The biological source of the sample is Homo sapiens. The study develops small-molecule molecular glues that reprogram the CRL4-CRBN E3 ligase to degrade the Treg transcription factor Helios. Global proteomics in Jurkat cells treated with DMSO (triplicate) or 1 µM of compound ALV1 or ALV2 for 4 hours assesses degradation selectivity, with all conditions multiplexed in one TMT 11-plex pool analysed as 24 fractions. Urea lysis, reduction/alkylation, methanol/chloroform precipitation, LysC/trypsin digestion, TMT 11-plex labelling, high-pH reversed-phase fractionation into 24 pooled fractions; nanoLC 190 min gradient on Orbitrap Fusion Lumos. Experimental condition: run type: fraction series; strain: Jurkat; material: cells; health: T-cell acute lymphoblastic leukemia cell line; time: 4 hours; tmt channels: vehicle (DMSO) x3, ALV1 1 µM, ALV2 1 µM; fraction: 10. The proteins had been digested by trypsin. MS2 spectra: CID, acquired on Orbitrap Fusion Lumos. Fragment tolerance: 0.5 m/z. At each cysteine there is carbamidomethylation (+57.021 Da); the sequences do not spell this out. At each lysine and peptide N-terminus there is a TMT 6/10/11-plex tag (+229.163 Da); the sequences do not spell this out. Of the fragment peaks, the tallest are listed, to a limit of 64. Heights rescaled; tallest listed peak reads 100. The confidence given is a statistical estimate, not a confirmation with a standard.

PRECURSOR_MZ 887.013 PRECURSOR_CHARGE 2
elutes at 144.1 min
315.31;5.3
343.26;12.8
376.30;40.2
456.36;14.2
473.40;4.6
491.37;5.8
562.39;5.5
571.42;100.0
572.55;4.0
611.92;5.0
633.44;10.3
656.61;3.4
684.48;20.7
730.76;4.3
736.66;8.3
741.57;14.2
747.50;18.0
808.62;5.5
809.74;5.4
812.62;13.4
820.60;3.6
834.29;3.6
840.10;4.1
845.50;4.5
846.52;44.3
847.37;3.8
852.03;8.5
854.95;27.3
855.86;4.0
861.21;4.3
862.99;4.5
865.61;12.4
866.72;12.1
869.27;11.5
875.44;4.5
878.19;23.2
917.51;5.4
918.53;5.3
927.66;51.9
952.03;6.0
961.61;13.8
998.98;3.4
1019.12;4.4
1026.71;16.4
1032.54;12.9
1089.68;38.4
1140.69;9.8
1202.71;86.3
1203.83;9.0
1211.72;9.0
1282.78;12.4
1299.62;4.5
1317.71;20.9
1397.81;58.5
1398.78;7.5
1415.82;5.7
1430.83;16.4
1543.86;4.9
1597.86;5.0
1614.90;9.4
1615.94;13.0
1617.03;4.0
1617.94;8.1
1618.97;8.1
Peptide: LLDLGADVNAADK
Conf.: confident, 99%
Modifications: only the fixed ones; Calculated monoisotopic mass: 1772.0086 Da; Bond coverage: 12 of 12; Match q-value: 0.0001; Protein match: Ankyrin repeat and SOCS box protein 6 (ASB6, Q9NWX5); Taxon: Homo sapiens; Observed mass: 1772.011 Da
Peak assignments:
315.31  a1
343.26  b1
376.30  y1
456.36  b2
473.40  y2-H2O
491.37  y2
562.39  y3
571.42  b3
572.55  b3 iso1
633.44  y4
656.61  a4
684.48  b4
741.57  b5
747.50  y5
812.62  b6
846.52  y6
847.37  y6 iso1
878.19  precursor-H2O^2
927.66  b7
961.61  y7
1026.71  b8
1032.54  y8
1089.68  y9
1140.69  b9
1202.71  y10
1203.83  y10 iso1
1211.72  b10
1282.78  b11
1317.71  y11
1397.81  b12
1398.78  b12 iso1
1430.83  y12